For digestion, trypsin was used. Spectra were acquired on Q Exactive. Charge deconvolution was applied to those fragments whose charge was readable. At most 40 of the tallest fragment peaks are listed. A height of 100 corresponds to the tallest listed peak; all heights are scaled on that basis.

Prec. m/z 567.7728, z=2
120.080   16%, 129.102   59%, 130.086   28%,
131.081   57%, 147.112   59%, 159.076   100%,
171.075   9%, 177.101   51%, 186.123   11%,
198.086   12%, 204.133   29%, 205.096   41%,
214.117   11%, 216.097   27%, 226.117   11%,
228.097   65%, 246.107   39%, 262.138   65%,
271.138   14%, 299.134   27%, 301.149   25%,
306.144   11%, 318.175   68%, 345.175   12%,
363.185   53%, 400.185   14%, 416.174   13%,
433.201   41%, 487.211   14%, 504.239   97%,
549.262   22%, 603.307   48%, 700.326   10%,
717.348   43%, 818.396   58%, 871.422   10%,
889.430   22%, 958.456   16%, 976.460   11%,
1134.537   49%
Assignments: [(147.112, "y1 +K"), (204.133, "y2 +G"), (318.175, "y3 +N"), (433.201, "y4 +D"), (504.239, "y5 +A"), (603.307, "y6 +V"), (717.348, "y7 +N"), (818.396, "y8 +T"), (889.430, "y9 +A"), (976.460, "y10 +S"), (159.076, "b2 +TG"), (246.107, "b3 +S"), (129.102, "y1-H2O"), (130.086, "y1-NH3"), (186.123, "y2-H2O"), (301.149, "y3-NH3"), (416.174, "y4-NH3"), (487.211, "y5-NH3"), (700.326, "y7-NH3"), (871.422, "y9-H2O"), (958.456, "y10-H2O"), (228.097, "b3-H2O"), (299.134, "b4-H2O"), (400.185, "b5-H2O"), (131.081, "a2"), (1134.537, "precursor"), (198.086, "internal-TN-H2O"), (214.117, "internal-NV"), (216.097, "internal-TN")]
Proposed sequence: TGSATNVADNGK, near certain
Calculated monoisotopic mass: 1133.5313 Da
Error: -0.2 ppm
Bonds covered: 10 of 11
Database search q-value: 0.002
Residues whose order the peaks leave open: T1-G2